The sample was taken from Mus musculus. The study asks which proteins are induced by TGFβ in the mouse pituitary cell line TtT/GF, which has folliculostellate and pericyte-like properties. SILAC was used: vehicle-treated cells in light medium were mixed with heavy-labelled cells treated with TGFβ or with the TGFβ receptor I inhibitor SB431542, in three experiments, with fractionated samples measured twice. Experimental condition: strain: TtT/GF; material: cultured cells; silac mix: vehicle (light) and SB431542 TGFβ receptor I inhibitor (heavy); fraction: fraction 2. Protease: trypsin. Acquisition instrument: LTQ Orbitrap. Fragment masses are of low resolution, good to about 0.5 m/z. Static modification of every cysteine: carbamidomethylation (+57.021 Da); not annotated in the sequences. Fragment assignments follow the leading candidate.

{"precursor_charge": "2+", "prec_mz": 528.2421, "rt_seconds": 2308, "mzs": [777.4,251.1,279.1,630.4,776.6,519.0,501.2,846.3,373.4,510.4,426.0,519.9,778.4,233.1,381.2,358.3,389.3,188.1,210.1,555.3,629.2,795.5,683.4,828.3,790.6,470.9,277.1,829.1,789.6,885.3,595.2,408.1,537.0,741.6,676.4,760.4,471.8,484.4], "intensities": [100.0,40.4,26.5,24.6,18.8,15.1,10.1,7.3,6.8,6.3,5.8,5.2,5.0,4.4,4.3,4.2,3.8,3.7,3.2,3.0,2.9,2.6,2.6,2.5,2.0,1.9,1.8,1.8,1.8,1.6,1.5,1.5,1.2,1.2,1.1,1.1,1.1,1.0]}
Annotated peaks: 210.1 y2, 251.1 a2, 279.1 b2, 373.4 y3, 389.3 y6 2+, 426.0 b3, 501.2 y4, 519.0 precursor-H2O 2+, 555.3 b4, 630.4 y5, 683.4 b5, 777.4 y6, 778.4 y6 iso1, 828.3 b6-H2O, 846.3 b6
Ranked matches:
  DYFEQYGK[Label:13C(6)] | 99%
PTMs: a heavy SILAC label on K8; Calculated mass: 1054.4703 Da; Error: -0.6 ppm; Intensity explained: 78%; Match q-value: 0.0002; Observed mass: 1054.470 Da; Stretches of unproven order: D1-Y2, G7-K8